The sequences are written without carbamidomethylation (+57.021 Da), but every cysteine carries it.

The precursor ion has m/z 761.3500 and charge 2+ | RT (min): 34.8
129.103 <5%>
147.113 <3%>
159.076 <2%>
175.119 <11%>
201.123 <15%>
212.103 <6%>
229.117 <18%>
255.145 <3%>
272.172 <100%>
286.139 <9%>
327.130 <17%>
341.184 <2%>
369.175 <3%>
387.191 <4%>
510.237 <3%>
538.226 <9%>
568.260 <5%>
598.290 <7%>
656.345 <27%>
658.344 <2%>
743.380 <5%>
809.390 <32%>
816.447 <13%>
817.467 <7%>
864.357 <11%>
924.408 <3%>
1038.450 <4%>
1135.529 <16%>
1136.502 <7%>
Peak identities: 175.119 y1+; 272.172 y2+; 809.390 y7+; 1038.450 y9+; 1135.529 y10+; 568.260 y10++; 229.117 b2+; 286.139 b3+; 387.191 b4+; 598.290 b6+; 924.408 b9+; 255.145 y2-NH3+; 369.175 b4-H2O+; 201.123 a2+; 159.076 internal GT; 212.103 internal PN; 327.130 internal PND; 538.226 internal PNDPN
ID: VEGTPNDPNPNDPR, probability 0.99
Modifications: none | Theoretical neutral mass: 1520.6855 Da | Bonds covered: 9 of 13 | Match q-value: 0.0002 | From protein: Mannose-1-phosphate guanylyltransferase regulatory subunit alpha (Gmppa, Q5XIC1) | Position in protein: 353-366 | Organism: Rattus norvegicus | Order taken from the database: V1-E2, P8-N9, P10-D12

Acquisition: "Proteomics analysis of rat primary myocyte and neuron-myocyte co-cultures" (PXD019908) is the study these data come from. The analysed material came from Rattus norvegicus. Sample details: material: neonatal cardiomyocyte and sympathetic neuron co-culture cells; treatment: co-culture with sympathetic stellate neurons. Enzyme used for proteolysis: trypsin. MS/MS acquired on Q Exactive.